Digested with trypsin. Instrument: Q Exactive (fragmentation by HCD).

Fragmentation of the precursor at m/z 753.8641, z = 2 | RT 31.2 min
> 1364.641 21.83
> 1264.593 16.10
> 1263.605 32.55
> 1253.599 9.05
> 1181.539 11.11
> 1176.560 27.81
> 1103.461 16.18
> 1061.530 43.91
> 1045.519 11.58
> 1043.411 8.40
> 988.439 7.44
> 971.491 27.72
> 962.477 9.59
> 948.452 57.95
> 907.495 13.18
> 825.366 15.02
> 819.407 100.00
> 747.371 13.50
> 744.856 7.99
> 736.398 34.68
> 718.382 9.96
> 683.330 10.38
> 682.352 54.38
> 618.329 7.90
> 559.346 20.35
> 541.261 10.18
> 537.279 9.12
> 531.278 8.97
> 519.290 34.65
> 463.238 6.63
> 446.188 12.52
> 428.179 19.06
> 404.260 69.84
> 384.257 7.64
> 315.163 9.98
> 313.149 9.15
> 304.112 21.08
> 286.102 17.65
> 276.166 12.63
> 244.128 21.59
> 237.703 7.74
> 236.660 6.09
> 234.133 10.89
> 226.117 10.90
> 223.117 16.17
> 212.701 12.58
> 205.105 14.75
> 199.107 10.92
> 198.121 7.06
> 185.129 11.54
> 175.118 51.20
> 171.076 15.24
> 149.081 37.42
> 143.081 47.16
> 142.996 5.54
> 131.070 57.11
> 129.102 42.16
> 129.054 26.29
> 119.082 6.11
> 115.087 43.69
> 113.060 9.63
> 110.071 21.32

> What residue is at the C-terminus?
Arginine (R).

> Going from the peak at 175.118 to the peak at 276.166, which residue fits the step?
The match is threonine (T): gap 101.048, residue mass 101.048.

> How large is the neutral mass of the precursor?
1505.714 Da, where the mass equals 2 times (m/z − 1.00728).

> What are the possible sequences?
AATSDLEHYDKTR (99%)

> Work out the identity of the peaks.
819.407 y6, 404.260 y3, 948.452 y7, 682.352 y5, 175.118 y1, 143.081 b2, 1061.530 y8, 115.087 a2, 519.290 y4, 1263.605 y10, 1176.560 y9, 1364.641 y11, 244.128 b3, 110.071 imm H, 304.112 internal TSD, 428.179 b5-H2O, 286.102 internal TSD-H2O, 1103.461 b10, 825.366 b8, 276.166 y2, 446.188 b5, 226.117 b3-H2O, 541.261 b6-H2O, 313.149 b4-H2O, 531.278 y8^2, 744.856 p-H2O^2, 988.439 b9

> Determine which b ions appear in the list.
b2, b3, b5, b8, b9 and b10.

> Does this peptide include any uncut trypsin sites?
The sequence shows 1: after K11.

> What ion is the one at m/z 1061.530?
Ion: y8. m/z: 1061.530. Corresponds to the last 8 residues (LEHYDKTR), charge 1+.

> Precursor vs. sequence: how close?
The m/z should be 753.8628 in theory, so the error is +1.7 ppm.